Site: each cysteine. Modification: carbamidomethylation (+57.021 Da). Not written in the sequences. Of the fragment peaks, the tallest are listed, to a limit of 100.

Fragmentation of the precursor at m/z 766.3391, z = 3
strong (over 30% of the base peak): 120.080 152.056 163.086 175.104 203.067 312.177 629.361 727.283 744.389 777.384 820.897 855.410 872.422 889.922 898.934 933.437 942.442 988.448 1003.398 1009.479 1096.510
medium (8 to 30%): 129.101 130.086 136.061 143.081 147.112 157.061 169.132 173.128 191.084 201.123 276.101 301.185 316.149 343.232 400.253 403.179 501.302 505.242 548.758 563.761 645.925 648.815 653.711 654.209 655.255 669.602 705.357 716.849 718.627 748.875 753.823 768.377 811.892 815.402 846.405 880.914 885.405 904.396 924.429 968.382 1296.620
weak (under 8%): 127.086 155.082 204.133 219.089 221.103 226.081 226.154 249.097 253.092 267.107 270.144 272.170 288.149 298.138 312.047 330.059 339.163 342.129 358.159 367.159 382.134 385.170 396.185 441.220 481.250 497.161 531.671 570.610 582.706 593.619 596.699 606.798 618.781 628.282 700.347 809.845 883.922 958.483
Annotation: y(2) +HR at 312.177, y(3) +E at 441.220, y(7) at 815.402, y(8) +G at 872.422, y(9) +H at 1009.479, y(9) 2+ at 505.242, y(10) +S at 1096.510, y(10) 2+ at 548.758, y(12) +SL at 1296.620, y(12) 2+ at 648.815, y(13) 2+ +L at 705.357, y(14) 2+ +S at 748.875, y(15) 2+ +G at 777.384, y(16) 2+ +S at 820.897, y(17) 2+ +S[Phospho] at 904.396, b(2) +SD at 203.067, b(3) +L at 316.149, b(4) +S at 403.179, y(15)-H2O 2+ at 768.377, y(16)-H2O 2+ at 811.892, y(18)-H3PO4 2+ at 898.934, y(19)-H3PO4 2+ at 942.442, b(3)-H2O at 298.138, b(4)-H2O at 385.170
Peptide call: SDLSSS[Phospho]SGSLSLSHGSSSLEHR
Est. probability: 0.60
Other contenders: SDLSSSS[Phospho]GSLSLSHGSSSLEHR (confidence 0.35)
Too few site-determining ions to place the modification firmly.
Species: Homo sapiens | Observed mass: 2295.995 Da

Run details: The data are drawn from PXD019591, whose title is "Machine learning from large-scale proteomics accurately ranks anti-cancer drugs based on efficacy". organism=Homo sapiens. Sample conditions: material: cancer cell line. Protease used: trypsin. Spectrometer: Q Exactive Plus.